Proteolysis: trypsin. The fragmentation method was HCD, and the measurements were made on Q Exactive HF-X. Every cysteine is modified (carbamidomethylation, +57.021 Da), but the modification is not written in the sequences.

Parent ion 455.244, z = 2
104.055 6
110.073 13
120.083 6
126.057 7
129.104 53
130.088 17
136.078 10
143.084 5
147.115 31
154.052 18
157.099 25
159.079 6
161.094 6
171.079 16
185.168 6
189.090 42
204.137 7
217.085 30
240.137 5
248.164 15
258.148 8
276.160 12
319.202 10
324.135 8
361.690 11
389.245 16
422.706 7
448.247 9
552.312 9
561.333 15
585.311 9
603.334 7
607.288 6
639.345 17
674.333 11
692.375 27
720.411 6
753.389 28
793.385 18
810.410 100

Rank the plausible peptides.
VGNSYLEK
Posterior probability: 0.99

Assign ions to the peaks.
810.410 y7 | 129.104 a2 | 147.115 y1 | 753.389 y6 | 157.099 b2 | 793.385 y7-NH3 | 639.345 y5 | 130.088 y1-NH3 | 389.245 y3 | 276.160 y2 | 136.078 Imm-Y | 552.312 y4 | 258.148 y2-H2O
Probably co-isolated: SEMLEATK (2+), giving 217.085 b2 | 248.164 y2 | 319.202 y3 | 448.247 y4 | 561.333 y5 | 692.375 y6